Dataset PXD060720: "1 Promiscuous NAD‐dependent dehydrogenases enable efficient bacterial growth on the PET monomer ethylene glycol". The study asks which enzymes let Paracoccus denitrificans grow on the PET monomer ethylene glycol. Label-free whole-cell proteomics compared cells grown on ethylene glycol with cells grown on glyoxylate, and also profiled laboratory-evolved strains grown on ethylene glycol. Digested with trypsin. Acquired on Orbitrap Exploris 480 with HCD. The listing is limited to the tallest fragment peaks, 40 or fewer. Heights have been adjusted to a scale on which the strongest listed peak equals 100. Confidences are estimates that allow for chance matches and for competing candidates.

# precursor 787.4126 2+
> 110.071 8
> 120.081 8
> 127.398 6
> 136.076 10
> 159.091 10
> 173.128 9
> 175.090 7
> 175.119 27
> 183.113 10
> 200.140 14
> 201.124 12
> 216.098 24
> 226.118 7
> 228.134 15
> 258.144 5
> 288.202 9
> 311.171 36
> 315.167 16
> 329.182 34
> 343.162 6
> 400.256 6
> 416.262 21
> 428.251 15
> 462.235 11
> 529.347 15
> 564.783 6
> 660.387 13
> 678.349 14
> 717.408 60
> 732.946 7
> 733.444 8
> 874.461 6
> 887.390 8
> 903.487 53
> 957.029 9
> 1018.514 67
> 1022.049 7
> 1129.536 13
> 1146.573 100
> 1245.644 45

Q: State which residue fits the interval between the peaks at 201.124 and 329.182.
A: The interval measures 128.058 and matches glutamine (Q), residue mass 128.059.

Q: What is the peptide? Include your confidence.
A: ISQVQDWGMIQIR, confident

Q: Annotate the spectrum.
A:
W immonium: 159.091
a2: 173.128
y1: 175.119
b2-H2O: 183.113
internal-QV-CO: 200.140
b2: 201.124
internal-SQ: 216.098
internal-QV: 228.134
y2: 288.202
b3-H2O: 311.171
internal-SQV: 315.167
b3: 329.182
internal-VQD: 343.162
a4: 400.256
y3: 416.262
b4: 428.251
y4: 529.347
y9-H2O++: 564.783
y5: 660.387
y11-H2O++: 678.349
y6: 717.408
y7: 903.487
y8: 1018.514
y9-NH3: 1129.536
y9: 1146.573
y10: 1245.644